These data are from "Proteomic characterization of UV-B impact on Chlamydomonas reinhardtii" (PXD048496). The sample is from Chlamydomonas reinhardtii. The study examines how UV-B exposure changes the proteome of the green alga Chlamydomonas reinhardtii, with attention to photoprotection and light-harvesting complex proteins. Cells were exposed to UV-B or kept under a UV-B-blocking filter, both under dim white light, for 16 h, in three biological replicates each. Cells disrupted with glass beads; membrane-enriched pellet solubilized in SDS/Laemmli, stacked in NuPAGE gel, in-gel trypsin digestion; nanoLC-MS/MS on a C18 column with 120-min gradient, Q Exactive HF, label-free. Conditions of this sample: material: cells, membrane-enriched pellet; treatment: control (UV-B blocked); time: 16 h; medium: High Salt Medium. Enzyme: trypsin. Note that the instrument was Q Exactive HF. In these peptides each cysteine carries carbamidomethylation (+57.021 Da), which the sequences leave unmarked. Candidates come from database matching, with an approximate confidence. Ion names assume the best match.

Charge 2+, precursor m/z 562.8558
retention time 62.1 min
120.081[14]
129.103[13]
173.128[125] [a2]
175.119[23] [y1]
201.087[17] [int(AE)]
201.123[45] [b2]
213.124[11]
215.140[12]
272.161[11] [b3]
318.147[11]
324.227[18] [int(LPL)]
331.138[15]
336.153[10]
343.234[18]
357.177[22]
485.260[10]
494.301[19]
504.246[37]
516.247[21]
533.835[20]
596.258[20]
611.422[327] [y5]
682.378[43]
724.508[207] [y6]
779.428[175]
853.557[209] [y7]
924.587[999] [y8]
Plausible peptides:
1. TVAELPLIIR (prob. 0.99)
Molecular formula: C52H93N13O14
Monoisotopic mass: 1123.6965 Da
Error: +0.5 ppm
Intensity explained: 81%
Source protein: Uncharacterized protein (CHLRE_09g387000v5, A8IZH9)
Protein positions: 184-193
Protein's organism: Chlamydomonas reinhardtii
Precursor neutral mass: 1123.697 Da
Order not fixed by the main ion series: T1-V2, P6-I9
Probably co-isolated: LENFCIEPTSFTVK [z=3] - b3 357.177, y4 494.301, b4 504.246, y6 682.378, y7 779.428